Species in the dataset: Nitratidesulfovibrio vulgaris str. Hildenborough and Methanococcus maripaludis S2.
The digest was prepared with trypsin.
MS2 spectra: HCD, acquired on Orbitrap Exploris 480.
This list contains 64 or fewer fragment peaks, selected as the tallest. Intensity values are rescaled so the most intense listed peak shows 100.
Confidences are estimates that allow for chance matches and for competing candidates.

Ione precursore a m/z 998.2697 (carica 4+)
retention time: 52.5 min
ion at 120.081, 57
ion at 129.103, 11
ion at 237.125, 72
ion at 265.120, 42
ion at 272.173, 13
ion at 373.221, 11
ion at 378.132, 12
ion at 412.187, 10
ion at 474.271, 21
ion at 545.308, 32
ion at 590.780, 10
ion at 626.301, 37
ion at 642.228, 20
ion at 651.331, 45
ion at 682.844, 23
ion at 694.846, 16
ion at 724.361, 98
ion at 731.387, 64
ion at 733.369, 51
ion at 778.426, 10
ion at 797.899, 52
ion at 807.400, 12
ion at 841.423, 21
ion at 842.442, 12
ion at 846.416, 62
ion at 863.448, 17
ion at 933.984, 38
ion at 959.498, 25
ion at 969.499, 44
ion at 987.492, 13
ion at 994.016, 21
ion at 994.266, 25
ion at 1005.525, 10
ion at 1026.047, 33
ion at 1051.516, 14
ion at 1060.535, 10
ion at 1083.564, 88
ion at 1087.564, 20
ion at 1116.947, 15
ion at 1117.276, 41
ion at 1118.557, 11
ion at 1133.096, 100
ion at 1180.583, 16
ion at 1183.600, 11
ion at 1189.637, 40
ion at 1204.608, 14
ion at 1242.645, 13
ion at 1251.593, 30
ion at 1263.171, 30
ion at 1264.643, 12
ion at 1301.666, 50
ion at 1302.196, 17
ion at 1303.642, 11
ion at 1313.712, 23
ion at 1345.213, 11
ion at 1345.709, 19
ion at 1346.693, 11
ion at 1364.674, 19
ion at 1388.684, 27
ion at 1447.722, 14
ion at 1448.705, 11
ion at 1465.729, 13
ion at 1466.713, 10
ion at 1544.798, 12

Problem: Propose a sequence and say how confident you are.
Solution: TYFDDPKAIEALTFLVDLAGKHGVSPSGTIDWATTPR
Confidence in the match: 99%

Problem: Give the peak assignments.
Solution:
m/z 120.081: imm(F)
m/z 237.125: a2
m/z 265.120: b2
m/z 272.173: y2
m/z 373.221: y3
m/z 378.132: int(FDD)
m/z 412.187: b3
m/z 474.271: y4
m/z 545.308: y5
m/z 590.780: b10++
m/z 626.301: b11++
m/z 651.331: y12++
m/z 682.844: b12++
m/z 694.846: y13++
m/z 724.361: b13-H2O++
m/z 731.387: y6
m/z 733.369: b13++
m/z 797.899: b14-H2O++
m/z 841.423: y16++
m/z 842.442: y24+++
m/z 846.416: y7
m/z 863.448: b15++
m/z 933.984: y18++
m/z 959.498: y8
m/z 969.499: y19++
m/z 994.016: precursor-NH3++++
m/z 994.266: precursor-NH3++++ isotope
m/z 1026.047: y20++
m/z 1051.516: b9
m/z 1060.535: y9
m/z 1083.564: y21++
m/z 1116.947: y32+++
m/z 1117.276: y32+++ isotope
m/z 1133.096: y22++
m/z 1189.637: y23++
m/z 1204.608: y11
m/z 1242.645: y35+++
m/z 1251.593: b11
m/z 1263.171: y24++
m/z 1301.666: y12
m/z 1313.712: y25++
m/z 1345.213: b25++
m/z 1345.709: b25++ isotope
m/z 1364.674: b12
m/z 1388.684: y13
m/z 1447.722: b13-H2O
m/z 1448.705: b13-NH3
m/z 1465.729: b13
m/z 1544.798: y15

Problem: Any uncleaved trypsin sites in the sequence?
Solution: No cut occurred after K7 and K21, so the count is 2.

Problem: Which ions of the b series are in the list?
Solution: b2, b3, b9, b10, b11, b12, b13, b15 and b25.